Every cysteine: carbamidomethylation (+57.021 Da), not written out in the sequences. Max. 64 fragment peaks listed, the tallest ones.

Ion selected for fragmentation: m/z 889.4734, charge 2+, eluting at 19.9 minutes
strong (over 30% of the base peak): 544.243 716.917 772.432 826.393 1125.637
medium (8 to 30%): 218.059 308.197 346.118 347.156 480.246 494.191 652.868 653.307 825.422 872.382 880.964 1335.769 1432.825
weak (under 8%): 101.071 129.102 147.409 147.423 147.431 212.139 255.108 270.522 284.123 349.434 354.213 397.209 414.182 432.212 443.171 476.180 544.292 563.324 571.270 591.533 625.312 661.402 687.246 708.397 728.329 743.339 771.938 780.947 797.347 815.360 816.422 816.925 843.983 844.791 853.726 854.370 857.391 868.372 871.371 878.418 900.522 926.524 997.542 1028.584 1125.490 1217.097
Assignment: GCQPPLPGAKPGVSERK
Conf.: 99%
Alternatives: nothing close
Modified residues: only the fixed ones; Chemical formula: C76H128N24O23S; Calculated mass: 1776.9305 Da; Matched intensity: 50%; Cleavages seen: 8 of 16; Observed mass: 1776.932 Da; Residues the ladder does not order: G1-C2, P5-L6, G8-A9, P11-R16
Assignments: 772.432 = y7 | 900.522 = y8 | 1028.584 = y10 | 1125.637 = y11 | 563.324 = y11++ | 1335.769 = y13 | 1432.825 = y14 | 716.917 = y14++ | 780.947 = y15++ | 218.059 = b2 | 346.118 = b3 | 443.171 = b4 | 653.307 = b6 | 878.418 = b9 | 816.422 = b16++ | 129.102 = y1-H2O | 708.397 = y14-NH3++ | 771.938 = y15-H2O++ | 625.312 = a6 | 880.964 = precursor-NH3++ | 308.197 = PPL internal | 354.213 = PGAK internal | 101.071 = imm. Q | 816.925 = b16++ iso1

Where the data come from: How were the ions fragmented? By HCD. These are synthetic peptides, not a digest.